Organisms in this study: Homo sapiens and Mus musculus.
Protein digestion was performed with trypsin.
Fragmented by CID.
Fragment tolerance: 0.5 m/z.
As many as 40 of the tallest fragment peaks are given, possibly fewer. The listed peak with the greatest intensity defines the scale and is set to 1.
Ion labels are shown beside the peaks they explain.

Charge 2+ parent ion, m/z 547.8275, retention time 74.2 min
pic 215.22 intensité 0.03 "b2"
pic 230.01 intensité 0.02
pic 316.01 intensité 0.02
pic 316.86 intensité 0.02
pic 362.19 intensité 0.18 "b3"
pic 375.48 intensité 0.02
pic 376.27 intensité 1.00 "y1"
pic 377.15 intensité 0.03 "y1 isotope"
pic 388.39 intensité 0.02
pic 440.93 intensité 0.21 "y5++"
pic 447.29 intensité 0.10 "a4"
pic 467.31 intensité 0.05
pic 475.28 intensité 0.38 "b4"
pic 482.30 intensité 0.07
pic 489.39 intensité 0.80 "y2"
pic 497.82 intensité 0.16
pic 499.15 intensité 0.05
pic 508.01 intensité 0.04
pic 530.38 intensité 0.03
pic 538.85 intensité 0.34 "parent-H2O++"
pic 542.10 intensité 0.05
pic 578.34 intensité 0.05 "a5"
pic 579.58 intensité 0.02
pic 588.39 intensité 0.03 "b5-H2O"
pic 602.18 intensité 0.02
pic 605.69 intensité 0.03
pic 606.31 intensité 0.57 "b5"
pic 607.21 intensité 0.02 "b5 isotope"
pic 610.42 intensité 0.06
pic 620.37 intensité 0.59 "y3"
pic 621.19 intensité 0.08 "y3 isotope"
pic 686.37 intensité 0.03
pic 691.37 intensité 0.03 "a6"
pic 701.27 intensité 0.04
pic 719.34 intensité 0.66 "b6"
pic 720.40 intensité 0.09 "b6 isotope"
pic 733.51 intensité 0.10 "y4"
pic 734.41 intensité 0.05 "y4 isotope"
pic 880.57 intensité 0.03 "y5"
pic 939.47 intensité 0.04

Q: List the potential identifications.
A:
#1 DVFLMLK[+229.1629] (confidence 99%)

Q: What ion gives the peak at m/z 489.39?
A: At m/z 489.39 the ion is y2, which denotes the last 2 residues (LK), charge 1+.

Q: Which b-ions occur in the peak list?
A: b2, b3, b4, b5 and b6.

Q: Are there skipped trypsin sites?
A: It has none.

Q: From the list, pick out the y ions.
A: y1, y2, y3, y4 and y5.